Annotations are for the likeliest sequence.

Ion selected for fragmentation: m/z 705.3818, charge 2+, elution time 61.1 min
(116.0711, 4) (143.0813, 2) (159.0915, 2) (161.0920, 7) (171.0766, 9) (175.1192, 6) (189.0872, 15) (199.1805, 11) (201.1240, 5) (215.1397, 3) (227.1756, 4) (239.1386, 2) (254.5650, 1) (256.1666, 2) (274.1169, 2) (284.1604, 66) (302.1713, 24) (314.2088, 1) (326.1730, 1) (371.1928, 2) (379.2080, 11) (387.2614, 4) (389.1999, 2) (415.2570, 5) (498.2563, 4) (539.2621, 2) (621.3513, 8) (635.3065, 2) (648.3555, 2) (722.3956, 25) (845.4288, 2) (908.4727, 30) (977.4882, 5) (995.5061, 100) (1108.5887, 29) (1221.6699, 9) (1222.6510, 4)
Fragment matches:
159.09: imm W
161.09: a2
171.08: b2-H2O
175.12: y1
189.09: b2
199.18: internal-LI-CO
201.12: internal-IS
215.14: internal-TL
227.18: internal-LI
274.12: internal-SW
284.16: b3-H2O
302.17: b3
314.21: internal-LIS
379.21: y3
387.26: a4
415.26: b4
498.26: y7 2+
621.35: y4
722.40: y5
908.47: y6
977.49: y7-H2O
995.51: y7
1108.59: y8
1221.67: y9
Peptide candidates:
1) STLISWTK[GG]GFR - very high
Formula: C64H100N18O18
Monoisotopic mass: 1408.7463 Da
Mass error: +1.9 ppm
Share of listed intensity explained: 94%
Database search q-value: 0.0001
Source protein: Hexokinase-3 (Hk3, Q3TRM8)
Residues: 177-187
Taxon: Mus musculus
Observed mass: 1408.749 Da

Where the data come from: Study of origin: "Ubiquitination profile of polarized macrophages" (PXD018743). Derived from Mus musculus. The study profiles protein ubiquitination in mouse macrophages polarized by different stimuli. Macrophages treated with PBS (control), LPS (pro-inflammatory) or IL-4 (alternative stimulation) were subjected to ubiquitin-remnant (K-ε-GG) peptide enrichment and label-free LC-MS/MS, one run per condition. The sample: material: macrophages; treatment: vehicle (PBS); extract: K-ε-GG ubiquitin remnant peptide enrichment. The proteins underwent trypsin digestion. The instrument in this experiment was Q Exactive; ions were fragmented by HCD.